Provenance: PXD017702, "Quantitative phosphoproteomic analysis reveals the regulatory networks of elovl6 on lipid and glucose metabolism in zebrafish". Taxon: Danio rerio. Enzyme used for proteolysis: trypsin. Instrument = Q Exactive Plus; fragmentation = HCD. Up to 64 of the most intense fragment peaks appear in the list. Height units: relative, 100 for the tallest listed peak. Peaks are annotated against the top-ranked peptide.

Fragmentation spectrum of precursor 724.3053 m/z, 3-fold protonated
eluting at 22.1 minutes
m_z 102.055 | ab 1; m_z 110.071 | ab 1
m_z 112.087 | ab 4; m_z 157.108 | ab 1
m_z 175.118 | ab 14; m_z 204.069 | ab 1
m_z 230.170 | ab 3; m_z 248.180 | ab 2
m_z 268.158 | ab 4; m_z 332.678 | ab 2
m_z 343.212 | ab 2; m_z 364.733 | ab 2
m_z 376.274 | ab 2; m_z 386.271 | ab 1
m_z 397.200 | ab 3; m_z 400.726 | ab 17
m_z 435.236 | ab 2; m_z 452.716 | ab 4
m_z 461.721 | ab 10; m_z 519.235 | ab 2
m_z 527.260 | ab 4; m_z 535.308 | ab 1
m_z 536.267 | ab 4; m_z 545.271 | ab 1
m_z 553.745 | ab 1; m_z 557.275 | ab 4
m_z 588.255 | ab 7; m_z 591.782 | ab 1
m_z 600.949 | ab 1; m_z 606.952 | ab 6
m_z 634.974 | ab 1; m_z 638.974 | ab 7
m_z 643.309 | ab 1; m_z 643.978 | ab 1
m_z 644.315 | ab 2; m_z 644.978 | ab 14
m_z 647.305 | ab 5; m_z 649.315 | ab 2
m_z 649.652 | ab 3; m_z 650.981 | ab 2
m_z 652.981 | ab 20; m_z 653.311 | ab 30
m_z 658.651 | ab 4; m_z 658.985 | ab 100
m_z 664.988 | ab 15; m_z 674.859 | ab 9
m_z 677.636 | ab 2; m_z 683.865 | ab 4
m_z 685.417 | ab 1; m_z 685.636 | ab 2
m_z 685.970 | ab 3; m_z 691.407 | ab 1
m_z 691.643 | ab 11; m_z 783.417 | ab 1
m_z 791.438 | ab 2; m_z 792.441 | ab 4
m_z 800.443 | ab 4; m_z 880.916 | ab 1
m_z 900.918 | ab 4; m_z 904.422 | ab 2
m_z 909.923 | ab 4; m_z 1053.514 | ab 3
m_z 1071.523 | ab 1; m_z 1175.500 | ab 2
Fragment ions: 175.118 (y1), 535.308 (y4), 268.158 (y4²⁺), 332.678 (y5²⁺), 397.200 (y6²⁺), 461.721 (y7²⁺), 519.235 (y8²⁺), 386.271 (b1), 685.417 (b4), 343.212 (b4²⁺), 800.443 (b5), 400.726 (b5²⁺), 157.108 (y1-H2O), 904.422 (y7-H2O), 452.716 (y7-H2O²⁺), 553.745 (y9-H3PO4²⁺), 783.417 (b5-NH3), 435.236 (b6-H3PO4²⁺), 691.643 (p-H3PO4³⁺), 102.055 (imm. E), 112.087 (imm. R-NH3), 230.170 (intact tag)
Peptide: [TMT6plex]-RLGEDS[Phospho]S[Phospho]DEEEGFRR (99%)
Modifications: a TMT 6/10/11-plex tag on the N-terminus, phosphorylation on S6 and phosphorylation on S7; Molecular formula: C79[13C]4H134N25[15N]O38P2; Error: +0.4 ppm; Bonds covered: 9 of 14; Neutral mass: 2169.894 Da